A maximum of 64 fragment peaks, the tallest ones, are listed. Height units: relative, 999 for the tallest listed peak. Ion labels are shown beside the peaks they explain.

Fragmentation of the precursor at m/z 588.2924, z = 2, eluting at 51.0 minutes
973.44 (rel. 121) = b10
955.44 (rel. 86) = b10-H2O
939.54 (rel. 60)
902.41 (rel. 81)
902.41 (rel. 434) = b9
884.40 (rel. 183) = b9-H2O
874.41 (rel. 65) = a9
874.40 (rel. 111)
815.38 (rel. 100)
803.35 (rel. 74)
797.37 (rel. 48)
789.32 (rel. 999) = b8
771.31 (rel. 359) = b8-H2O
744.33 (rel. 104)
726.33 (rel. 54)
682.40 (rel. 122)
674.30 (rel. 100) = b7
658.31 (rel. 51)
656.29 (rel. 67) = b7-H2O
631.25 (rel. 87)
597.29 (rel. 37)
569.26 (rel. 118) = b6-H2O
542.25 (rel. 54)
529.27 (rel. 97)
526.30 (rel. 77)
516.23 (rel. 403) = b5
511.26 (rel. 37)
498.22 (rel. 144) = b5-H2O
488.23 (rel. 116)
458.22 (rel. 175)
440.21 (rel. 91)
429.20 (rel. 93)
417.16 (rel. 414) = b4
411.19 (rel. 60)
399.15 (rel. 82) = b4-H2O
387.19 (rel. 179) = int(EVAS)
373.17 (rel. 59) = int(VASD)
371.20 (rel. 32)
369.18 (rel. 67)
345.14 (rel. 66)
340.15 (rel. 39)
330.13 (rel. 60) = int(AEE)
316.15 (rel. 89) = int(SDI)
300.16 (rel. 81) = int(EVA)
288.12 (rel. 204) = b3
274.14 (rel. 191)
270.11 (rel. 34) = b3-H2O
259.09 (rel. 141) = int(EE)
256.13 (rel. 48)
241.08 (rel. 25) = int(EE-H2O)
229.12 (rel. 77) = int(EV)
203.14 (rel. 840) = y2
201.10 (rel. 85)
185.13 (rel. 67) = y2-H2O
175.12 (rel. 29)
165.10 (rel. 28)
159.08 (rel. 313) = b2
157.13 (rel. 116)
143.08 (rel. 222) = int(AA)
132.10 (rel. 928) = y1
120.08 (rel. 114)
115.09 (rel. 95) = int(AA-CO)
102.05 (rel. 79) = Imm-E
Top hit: SAEEVASDIAAL
Conf.: 99%
PTMs: none; Molecular formula: C49H82N12O21; Cleavages seen: 9 of 11; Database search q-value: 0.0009; Neutral mass: 1174.570 Da; Termini: one end was not made by the enzyme; Residues whose order the peaks leave open: S1-A2, A6-S7

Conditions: The peptides come from proteins digested with trypsin.